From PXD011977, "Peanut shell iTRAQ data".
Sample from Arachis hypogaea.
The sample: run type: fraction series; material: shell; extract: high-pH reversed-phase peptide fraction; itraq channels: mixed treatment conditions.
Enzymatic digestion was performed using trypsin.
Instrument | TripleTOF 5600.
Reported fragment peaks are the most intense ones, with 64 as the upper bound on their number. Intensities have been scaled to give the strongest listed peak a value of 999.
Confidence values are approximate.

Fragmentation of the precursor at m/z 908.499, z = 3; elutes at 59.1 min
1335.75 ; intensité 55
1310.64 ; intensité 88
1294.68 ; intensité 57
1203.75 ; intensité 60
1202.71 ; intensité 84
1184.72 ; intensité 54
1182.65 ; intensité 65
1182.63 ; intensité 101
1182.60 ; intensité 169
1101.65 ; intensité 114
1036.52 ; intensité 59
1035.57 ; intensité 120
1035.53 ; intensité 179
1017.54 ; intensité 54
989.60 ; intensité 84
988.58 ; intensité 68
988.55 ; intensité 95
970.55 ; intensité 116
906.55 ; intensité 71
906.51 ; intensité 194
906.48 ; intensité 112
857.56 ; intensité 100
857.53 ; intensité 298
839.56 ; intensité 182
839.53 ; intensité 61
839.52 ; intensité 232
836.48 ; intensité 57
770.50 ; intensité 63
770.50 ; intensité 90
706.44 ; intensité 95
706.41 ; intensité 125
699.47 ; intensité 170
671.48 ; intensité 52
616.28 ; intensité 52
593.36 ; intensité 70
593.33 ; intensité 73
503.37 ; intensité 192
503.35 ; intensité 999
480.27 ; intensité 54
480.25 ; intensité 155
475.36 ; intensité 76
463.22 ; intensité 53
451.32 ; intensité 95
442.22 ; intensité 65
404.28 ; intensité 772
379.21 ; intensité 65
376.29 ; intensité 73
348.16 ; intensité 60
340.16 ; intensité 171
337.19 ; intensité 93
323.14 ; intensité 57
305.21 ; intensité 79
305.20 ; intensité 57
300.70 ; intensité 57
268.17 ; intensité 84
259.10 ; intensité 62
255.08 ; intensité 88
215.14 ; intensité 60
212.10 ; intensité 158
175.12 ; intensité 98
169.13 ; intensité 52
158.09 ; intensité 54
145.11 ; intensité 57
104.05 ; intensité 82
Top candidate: (itraq8)-VVPVASMLTPNQFEAELLTGFR
How sure: 99%
Molecular formula: C117[13C]7H199N30[15N]O35S
Explained intensity: 59%
Cleavages seen: 17 of 21
Order not shown by the fragments: P3-V4, P10-N11, A15-E16, G20-F21
Peaks accounted for:
  175.12 y1
  379.21 y3
  480.25 y4
  593.33 y5
  706.41 y6
  906.51 y8
  1035.53 y9
  1182.60 y10
  1310.64 y11
  404.28 b1
  503.35 b2
  699.47 b4
  770.50 b5
  857.53 b6
  988.58 b7
  1101.65 b8
  1202.71 b9
  158.09 y1-NH3
  463.22 y4-NH3
  1017.54 y9-H2O
  839.53 b6-H2O
  970.55 b7-H2O
  1184.72 b9-H2O
  376.29 a1
  475.36 a2
  212.10 internal PN
  104.05 immonium M
  305.21 whole tag